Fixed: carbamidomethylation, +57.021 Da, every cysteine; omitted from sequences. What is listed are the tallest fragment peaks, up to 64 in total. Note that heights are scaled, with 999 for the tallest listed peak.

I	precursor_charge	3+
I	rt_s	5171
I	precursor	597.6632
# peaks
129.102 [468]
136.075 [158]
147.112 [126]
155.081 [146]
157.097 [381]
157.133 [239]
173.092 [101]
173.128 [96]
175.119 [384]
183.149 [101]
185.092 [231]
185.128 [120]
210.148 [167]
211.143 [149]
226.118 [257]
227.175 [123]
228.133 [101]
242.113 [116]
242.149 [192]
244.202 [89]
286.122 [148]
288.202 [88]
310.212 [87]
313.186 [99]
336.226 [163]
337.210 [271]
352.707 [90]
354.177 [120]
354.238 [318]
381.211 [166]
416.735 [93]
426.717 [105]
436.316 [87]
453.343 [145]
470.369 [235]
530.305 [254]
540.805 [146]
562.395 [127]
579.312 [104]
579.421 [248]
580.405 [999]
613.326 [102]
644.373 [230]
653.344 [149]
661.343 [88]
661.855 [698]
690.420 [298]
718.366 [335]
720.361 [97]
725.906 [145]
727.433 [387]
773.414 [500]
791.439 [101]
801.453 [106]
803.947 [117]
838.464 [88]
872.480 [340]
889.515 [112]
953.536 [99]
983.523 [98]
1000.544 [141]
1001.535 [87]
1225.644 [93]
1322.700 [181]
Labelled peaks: 661.855 (y(11)(2+)) | 773.414 (y(6)) | 175.119 (y(1)) | 157.097 (a(2)) | 872.480 (y(7)) | 185.092 (b(2)) | 644.373 (y(5)) | 1322.700 (y(11)) | 653.344 (y(11)-NH3(2+)) | 725.906 (y(12)(2+)) | 1000.544 (y(8)) | 354.177 (int(PQQ)) | 803.947 (y(14)(2+)) | 242.113 (b(3)) | 613.326 (y(10)(2+)) | 791.439 (b(8)) | 983.523 (y(8)-NH3) | 1225.644 (y(10)) | 288.202 (y(2)) | 1001.535 (b(10)-NH3)
Rank 1: SPGVKPPQQVENELLR
Match confidence: firm, 99%
Modified residues: none
Molecular formula: C78H131N23O25
Theoretical neutral mass: 1789.9686 Da
Intensity explained: 35%
Bonds covered: 11 of 15
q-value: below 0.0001
Species: Mus musculus
Observed mass: 1789.968 Da
Order taken from the database: S1-P2, P7-Q8, N12-L14
Looks chimeric with: AIGVLTSGGDAQGMNAAVR (3+), giving 185.128 (b(2)) | 242.149 (b(3)) | 530.305 (y(5)) | 661.343 (y(6)) | 718.366 (y(7))

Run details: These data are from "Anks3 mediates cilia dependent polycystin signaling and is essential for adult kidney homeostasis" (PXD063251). Species sampled: Mus musculus. Conditions of this sample: strain: Pkd1 flox/flox; Pax8rtTA; TetOCre; material: primary kidney cell culture; extract: anti-Anks3 immunoprecipitate, 75 kDa gel band. Digestion was done with trypsin. Spectrometer: Q Exactive Plus.